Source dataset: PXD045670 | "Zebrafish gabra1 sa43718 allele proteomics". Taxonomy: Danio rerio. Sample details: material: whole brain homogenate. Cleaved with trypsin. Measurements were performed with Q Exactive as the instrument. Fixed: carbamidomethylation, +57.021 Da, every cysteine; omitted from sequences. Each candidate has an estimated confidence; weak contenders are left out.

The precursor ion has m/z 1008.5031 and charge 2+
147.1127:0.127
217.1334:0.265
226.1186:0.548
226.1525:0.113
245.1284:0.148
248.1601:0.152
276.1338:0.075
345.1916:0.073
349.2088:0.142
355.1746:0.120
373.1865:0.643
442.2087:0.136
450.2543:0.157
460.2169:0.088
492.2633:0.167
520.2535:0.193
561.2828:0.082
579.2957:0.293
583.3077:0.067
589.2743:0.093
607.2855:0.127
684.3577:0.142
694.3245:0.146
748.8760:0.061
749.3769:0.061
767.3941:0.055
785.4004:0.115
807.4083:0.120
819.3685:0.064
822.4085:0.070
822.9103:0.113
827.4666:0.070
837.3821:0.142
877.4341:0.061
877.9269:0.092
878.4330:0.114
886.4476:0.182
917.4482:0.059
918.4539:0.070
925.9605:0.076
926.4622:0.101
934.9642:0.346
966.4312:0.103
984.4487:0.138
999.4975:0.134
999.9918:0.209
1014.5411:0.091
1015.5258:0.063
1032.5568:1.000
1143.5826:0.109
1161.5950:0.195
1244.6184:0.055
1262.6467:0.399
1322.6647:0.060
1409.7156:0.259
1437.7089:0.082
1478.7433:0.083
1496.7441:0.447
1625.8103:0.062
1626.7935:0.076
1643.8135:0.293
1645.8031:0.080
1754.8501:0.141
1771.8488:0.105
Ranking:
- FPQFSFTEPKLDETTTK 99%
Modifications: none
Chemical formula: C93H138N20O30
Theoretical neutral mass: 2014.9888 Da
Share of listed intensity explained: 92%
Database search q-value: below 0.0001
Species: Danio rerio
Identified fragments: 147.1127 y1 | 217.1334 a2 | 226.1186 int. PQ | 226.1525 int. PK | 245.1284 b2 | 248.1601 y2 | 276.1338 int. QF | 345.1916 a3 | 349.2088 y3 | 355.1746 b3-H2O | 373.1865 b3 | 450.2543 y4 | 460.2169 int. PQFS | 492.2633 a4 | 520.2535 b4 | 561.2828 y5-H2O | 579.2957 y5 | 583.3077 int. PKLDE | 589.2743 b5-H2O | 607.2855 b5 | 684.3577 int. PKLDET | 694.3245 y6 | 748.8760 y13++ | 749.3769 y13++ M+1 | 807.4083 y7 | 822.4085 y14++ | 822.9103 y14++ M+1 | 837.3821 b7-H2O | 877.4341 y15-H2O++ | 877.9269 y15-NH3++ | 878.4330 y15-NH3++ M+1 | 886.4476 y15++ | 925.9605 y16-H2O++ | 926.4622 y16-NH3++ | 934.9642 y16++ | 966.4312 b8-H2O | 984.4487 b8 | 999.4975 precursor-H2O++ | 999.9918 precursor-NH3++ | 1014.5411 y9-H2O | 1015.5258 y9-NH3 | 1032.5568 y9 | 1143.5826 y10-H2O | 1161.5950 y10 | 1262.6467 y11 | 1322.6647 b11 | 1409.7156 y12 | 1437.7089 b12 | 1478.7433 y13-H2O | 1496.7441 y13 | 1625.8103 y14-H2O | 1626.7935 y14-NH3 | 1643.8135 y14 | 1754.8501 y15-NH3